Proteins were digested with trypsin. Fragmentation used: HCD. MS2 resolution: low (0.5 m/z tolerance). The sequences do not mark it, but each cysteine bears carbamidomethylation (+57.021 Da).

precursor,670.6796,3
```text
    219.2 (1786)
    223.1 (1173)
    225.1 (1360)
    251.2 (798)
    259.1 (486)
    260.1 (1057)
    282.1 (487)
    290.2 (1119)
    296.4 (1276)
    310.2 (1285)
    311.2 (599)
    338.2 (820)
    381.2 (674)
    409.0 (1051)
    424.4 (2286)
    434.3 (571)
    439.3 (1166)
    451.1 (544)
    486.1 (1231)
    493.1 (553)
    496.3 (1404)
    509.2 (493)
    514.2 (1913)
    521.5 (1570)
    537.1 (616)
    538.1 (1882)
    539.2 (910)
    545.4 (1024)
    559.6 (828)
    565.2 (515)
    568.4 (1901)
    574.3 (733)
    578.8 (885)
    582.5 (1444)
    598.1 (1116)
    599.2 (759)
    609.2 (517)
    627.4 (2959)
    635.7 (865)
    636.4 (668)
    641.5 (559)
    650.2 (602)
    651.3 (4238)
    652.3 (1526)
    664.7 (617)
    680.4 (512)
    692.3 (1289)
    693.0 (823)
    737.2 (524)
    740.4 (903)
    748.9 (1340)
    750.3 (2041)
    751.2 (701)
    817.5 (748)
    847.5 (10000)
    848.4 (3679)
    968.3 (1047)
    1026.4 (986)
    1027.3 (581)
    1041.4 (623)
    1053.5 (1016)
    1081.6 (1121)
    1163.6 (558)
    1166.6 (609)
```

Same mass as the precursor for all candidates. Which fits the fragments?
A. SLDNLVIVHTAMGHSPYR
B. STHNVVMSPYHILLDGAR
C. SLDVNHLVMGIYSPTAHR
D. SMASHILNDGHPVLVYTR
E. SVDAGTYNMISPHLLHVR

SMASHILNDGHPVLVYTR, candidate D. How many b and y ions does each candidate match? 7 for A, 3 for B, 2 for C, 24 for D and 1 for E.

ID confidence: 99%
Explained peaks: 847.5: y7, 651.3: y5, 848.4: y7 iso1, 424.4: y7 2+ or y11 3+, 750.3: y6, 514.2: b5, 538.1: y4, 219.2: b2, 521.5: y9 2+, 652.3: y5 iso1, 582.5: b11 2+, 748.9: y13 2+, 692.3: y12 2+, 439.3: y3, 290.2: b3, 598.1: y16 3+, 545.4: y14 3+, 1026.4: b10, 539.2: y4 iso1, 740.4: b7, 578.8: y10 2+, 635.7: y11 2+ or y17-H2O 3+, 817.5: y14 2+, 751.2: y6 iso1, 1041.4: y9, 1027.3: b10 iso1, 1163.6: b11, 609.2: b6-H2O, 680.4: b13 2+, 259.1: y2-NH3